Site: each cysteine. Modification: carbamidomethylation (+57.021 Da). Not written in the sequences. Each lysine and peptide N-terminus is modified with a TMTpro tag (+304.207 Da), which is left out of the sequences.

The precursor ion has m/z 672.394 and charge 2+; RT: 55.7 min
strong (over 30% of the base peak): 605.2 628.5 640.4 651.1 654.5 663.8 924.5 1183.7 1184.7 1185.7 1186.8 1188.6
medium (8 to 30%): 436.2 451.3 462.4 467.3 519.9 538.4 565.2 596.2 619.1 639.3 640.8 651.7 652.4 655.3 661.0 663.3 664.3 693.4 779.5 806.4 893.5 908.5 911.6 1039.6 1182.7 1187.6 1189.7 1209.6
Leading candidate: EGMALSK
Assignment confidence: 55%
Other possibilities: MEVSAAK, probability 5%; another sequence or form, probability 40%
Different peptides fit this precursor.
Interpreted peaks (first sequence): 451.3 -> y1, 538.4 -> y2, 663.8 -> precursor-H2O^2+, 693.4 -> b4, 806.4 -> b5, 893.5 -> b6

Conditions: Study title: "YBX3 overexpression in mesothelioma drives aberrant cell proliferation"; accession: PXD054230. The biological source of the sample is Homo sapiens. The study examines changes in RNA-binding proteins in malignant pleural mesothelioma using orthogonal organic phase separation (OOPS). Interfaces (RNA-bound proteins) and inputs (total proteome) of three patient-derived mesothelioma cell lines and healthy primary control cells grown under standard conditions were TMT-multiplexed and analysed, with each deposited result covering all cell lines. Conditions of this sample: material: cultured cells; extract: OOPS interface (RNA-bound proteins); mixed conditions: mesothelioma patient-derived cell lines 7T, 8T, 13T and healthy primary control cells. The protease used was trypsin. Run on Orbitrap Fusion Lumos, fragmented with CID. Expect fragment mass errors of up to 0.5 m/z.